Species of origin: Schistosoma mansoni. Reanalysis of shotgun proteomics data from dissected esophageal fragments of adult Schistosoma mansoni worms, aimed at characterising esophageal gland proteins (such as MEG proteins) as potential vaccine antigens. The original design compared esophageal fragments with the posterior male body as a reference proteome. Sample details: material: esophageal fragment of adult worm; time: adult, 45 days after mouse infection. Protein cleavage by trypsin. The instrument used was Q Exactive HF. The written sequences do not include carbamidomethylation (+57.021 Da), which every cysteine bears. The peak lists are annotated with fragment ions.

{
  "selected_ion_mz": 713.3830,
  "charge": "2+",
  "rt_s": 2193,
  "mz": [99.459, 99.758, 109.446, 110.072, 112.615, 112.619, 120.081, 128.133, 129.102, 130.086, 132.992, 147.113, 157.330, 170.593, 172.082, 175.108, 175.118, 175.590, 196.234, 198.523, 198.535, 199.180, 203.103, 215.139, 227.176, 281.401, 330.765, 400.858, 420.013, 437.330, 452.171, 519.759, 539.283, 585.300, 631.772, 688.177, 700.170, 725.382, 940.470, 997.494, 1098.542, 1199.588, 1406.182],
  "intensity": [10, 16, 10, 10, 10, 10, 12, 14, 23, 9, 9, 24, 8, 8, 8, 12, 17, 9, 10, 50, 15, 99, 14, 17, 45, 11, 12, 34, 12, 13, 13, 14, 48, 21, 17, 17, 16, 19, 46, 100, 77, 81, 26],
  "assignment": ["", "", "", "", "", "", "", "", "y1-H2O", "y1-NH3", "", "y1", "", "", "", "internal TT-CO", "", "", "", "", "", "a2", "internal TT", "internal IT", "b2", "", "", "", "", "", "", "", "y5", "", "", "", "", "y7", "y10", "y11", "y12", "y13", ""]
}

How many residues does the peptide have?
Its length is 15 residues.

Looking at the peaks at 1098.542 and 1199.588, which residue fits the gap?
A residue mass of 101.048, that of threonine (T), matches the observed gap of 101.046.

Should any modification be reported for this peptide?
No, none.

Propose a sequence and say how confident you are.
LITTGGGTSVYGTAK [0.99]

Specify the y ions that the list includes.
y1, y5, y7, y10, y11, y12 and y13.

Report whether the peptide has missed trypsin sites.
No missed cleavages.

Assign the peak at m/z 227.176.
Peak m/z 227.176 -> b2: the first 2 residues (LI), charge 1+.

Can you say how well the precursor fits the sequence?
m/z calculated: 713.3828. Resulting error: +0.2 ppm.